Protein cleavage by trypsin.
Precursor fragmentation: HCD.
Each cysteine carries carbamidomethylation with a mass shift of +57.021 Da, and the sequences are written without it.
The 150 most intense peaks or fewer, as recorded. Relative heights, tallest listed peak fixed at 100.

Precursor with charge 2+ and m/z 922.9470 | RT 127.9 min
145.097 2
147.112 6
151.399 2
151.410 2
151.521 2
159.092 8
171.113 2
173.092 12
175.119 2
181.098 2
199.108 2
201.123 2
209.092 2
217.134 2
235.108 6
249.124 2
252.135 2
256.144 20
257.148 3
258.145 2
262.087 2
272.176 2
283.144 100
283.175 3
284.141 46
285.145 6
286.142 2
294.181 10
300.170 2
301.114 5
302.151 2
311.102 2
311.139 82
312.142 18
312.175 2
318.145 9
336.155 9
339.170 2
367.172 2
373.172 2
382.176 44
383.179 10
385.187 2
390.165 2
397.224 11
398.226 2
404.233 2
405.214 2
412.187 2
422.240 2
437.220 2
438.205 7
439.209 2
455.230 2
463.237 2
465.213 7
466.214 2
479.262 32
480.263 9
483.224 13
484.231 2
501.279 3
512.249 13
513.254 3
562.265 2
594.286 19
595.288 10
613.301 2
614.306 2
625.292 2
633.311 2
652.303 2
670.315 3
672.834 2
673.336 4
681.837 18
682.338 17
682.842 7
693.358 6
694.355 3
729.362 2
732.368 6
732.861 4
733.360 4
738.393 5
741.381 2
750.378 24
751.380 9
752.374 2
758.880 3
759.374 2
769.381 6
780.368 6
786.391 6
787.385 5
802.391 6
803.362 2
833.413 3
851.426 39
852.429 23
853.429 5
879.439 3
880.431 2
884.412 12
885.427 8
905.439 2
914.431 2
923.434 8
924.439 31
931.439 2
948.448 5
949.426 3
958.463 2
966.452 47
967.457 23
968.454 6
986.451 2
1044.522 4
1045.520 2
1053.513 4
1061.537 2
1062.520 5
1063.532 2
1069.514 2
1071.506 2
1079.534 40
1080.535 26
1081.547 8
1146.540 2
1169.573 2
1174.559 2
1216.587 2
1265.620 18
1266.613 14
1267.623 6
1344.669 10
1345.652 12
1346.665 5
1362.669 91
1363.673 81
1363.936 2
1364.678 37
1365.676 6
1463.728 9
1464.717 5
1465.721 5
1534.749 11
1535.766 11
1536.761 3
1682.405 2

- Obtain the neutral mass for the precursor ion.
  1843.879 Da, the result of (m/z minus 1.00728) times 2.

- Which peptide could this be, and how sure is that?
  FYATPWLDTGVDGQFK
Confidence in the match: 99%

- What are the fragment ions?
  a2 (283.144), y12 (1362.669), b2 (311.139), y12 iso1 (1363.673), y9 (966.452), int PW (284.141), b3 (382.176), y10 (1079.534), y8 (851.426), y12 iso2 (1364.678), y4 (479.262), y10 iso1 (1080.535), y7 (750.378), y9 iso1 (967.457), y8 iso1 (852.429), int PW-CO (256.144), y5 (594.286), y12²⁺ (681.837), b2 iso1 (312.142), y11 (1265.620), y12²⁺ iso1 (682.338), y11 iso1 (1266.613), b4 (483.224), int PWLD (512.249), int AT (173.092), y12-NH3 (1345.652), int PWL (397.224), y14 (1534.749), y5 iso1 (595.288), y12-H2O (1344.669), y2 (294.181), b3 iso1 (383.179), y4 iso1 (480.263), y7 iso1 (751.380), int YAT-H2O (318.145), int YAT (336.155), y13 (1463.728), imm. W (159.092), y10 iso2 (1081.547), y12²⁺ iso2 (682.842), b4-H2O (465.213), y12 iso3 (1365.676), y9 iso2 (968.454), y6 (693.358), y13²⁺ (732.368), int PW iso1 (285.145), y1 (147.112), int YA (235.108), y11 iso2 (1267.623), y8 iso2 (853.429), y9-H2O (948.448), int DGQ (301.114), y12-NH3 iso1 (1346.665), y9-NH3 (949.426), int PWLDTG (670.315), int PWLD iso1 (513.254), int PW-CO iso1 (257.148), y14-H2O²⁺ (758.880), b7 (879.439), y8-H2O (833.413), y6 iso1 (694.355), int PWL iso1 (398.226), int WL-CO (272.176), int PWLDT (613.301), a4 (455.230), int DTGV (373.172), b4 iso1 (484.231), int TP-CO (171.113), precursor-NH3²⁺ (914.431), int TPW (385.187), y12-H2O²⁺ (672.834), int WL (300.170), b5-H2O (562.265), int TP (199.108), y11²⁺ (633.311), int AT-CO (145.097), y3-NH3 (405.214), y3 (422.240), b4-H2O iso1 (466.214), int TGV (258.145), int TP-H2O (181.098)

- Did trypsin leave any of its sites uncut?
  None were missed.